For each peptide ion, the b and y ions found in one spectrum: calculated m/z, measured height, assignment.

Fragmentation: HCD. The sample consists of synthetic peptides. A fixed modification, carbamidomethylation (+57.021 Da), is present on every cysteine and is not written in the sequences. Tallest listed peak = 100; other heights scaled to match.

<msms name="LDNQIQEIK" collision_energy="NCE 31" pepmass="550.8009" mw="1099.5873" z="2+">
<mz_array>147.113 229.118 260.197 343.161 389.239 436.745 471.220 494.259 517.298 584.304 630.382 758.441 872.484 987.511</mz_array>
<intensity_array>97 89 45 31 34 12 28 18 71 16 76 30 100 80</intensity_array>
<annotation>"y(1)" "b(2)" "y(2)" "b(3)" "y(3)" "y(7)(2+)" "b(4)" "y(8)(2+)" "y(4)" "b(5)" "y(5)" "y(6)" "y(7)" "y(8)"</annotation>
</msms>

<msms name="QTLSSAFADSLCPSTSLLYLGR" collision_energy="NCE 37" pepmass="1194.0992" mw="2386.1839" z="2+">
<mz_array>175.119 230.114 232.140 343.198 345.224 508.288 621.372 821.488 1106.620 1266.651 1379.735 1466.767 1581.794 1652.831 1799.900</mz_array>
<intensity_array>24 31 24 12 20 42 21 11 100 52 22 48 28 29 21</intensity_array>
<annotation>"y(1)" "b(2)" "y(2)" "b(3)" "y(3)" "y(4)" "y(5)" "y(7)" "y(10)" "y(11)" "y(12)" "y(13)" "y(14)" "y(15)" "y(16)"</annotation>
</msms>

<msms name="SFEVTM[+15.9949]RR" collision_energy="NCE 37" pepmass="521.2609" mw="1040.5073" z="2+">
<mz_array>175.119 235.108 290.155 331.220 339.689 364.150 404.211 463.219 477.745 478.255 564.266 579.303 678.372 807.414 867.403</mz_array>
<intensity_array>78 100 2 8 12 63 5 9 4 1 3 4 3 2 2</intensity_array>
<annotation>"y(1)" "b(2)" "y(4)(2+)" "y(2)" "y(5)(2+)" "b(3)" "y(6)(2+)" "b(4)" "y(7)(2+)" "y(3)" "b(5)" "y(4)" "y(5)" "y(6)" "b(7)"</annotation>
</msms>

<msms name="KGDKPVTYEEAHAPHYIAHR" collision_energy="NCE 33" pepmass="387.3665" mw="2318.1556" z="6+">
<mz_array>156.593 175.119 186.124 192.111 248.653 263.653 297.164 298.496 312.178 313.187 330.185 367.862 383.215 391.541 398.714 429.246 445.243 447.241 476.237 482.759 496.299 509.764 551.289 574.285 586.807 625.367 651.329 659.362 715.850 796.421 893.474 964.511</mz_array>
<intensity_array>3 100 4 1 3 3 1 3 18 3 6 11 55 4 19 9 4 12 1 6 34 1 3 1 2 2 2 22 3 3 10 3</intensity_array>
<annotation>"y(2)(2+)" "y(1)" "b(2)" "y(3)(2+)" "y(4)(2+)" "b(5)(2+)" "b(8)(3+)" "y(7)(3+)" "y(2)" "b(6)(2+)" "y(5)(2+)" "y(9)(3+)" "y(3)" "y(10)(3+)" "y(6)(2+)" "b(4)" "b(8)(2+)" "y(7)(2+)" "b(13)(3+)" "y(8)(2+)" "y(4)" "b(9)(2+)" "y(9)(2+)" "b(10)(2+)" "y(10)(2+)" "b(6)" "y(11)(2+)" "y(5)" "y(12)(2+)" "y(6)" "y(7)" "y(8)"</annotation>
</msms>

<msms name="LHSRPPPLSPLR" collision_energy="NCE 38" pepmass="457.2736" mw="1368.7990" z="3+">
<mz_array>175.119 193.132 236.648 247.645 251.150 288.203 296.172 338.182 341.716 344.698 385.256 390.242 393.224 438.769 449.767 472.288 493.283 494.283 516.819 541.809 560.335 585.372 591.336 628.865 682.425 779.477 785.442 876.530 898.526 985.558 1082.611</mz_array>
<intensity_array>58 7 1 8 49 6 40 2 6 22 34 23 16 13 2 57 2 8 9 1 100 30 3 33 45 13 3 60 1 1 1</intensity_array>
<annotation>"y(1)" "y(3)(2+)" "y(4)(2+)" "b(4)(2+)" "b(2)" "y(2)" "b(5)(2+)" "b(3)" "y(6)(2+)" "b(6)(2+)" "y(3)" "y(7)(2+)" "b(7)(2+)" "y(8)(2+)" "b(8)(2+)" "y(4)" "b(9)(2+)" "b(4)" "y(9)(2+)" "b(10)(2+)" "y(10)(2+)" "y(5)" "b(5)" "y(11)(2+)" "y(6)" "y(7)" "b(7)" "y(8)" "b(8)" "b(9)" "b(10)"</annotation>
</msms>